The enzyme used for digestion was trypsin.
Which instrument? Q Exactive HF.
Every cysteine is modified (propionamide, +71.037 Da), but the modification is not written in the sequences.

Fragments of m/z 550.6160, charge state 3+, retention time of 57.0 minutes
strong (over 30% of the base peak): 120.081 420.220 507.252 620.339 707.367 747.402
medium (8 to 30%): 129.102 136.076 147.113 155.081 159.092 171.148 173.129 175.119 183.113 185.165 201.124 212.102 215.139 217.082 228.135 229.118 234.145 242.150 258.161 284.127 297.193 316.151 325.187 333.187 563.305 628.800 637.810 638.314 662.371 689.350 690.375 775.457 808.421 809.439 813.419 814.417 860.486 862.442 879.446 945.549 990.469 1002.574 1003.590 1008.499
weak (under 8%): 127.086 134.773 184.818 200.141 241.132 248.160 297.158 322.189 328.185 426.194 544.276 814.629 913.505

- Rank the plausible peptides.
  GGLSEVVEATSLSSGTR
Match probability: 99%

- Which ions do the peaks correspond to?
  175.119  y1
200.141  a3
228.135  b3
258.161  y2-18
297.158  b4-18
316.151  int. SEV
328.185  int. EVV
333.187  y3
420.220  y4
426.194  b5-18
507.252  y5
620.339  y6
689.350  y7-18
707.367  y7
808.421  y8
879.446  y9
1008.499  y10

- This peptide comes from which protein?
  Vesicle transport protein (SFT2D2, F6RF48), residues 17 to 33.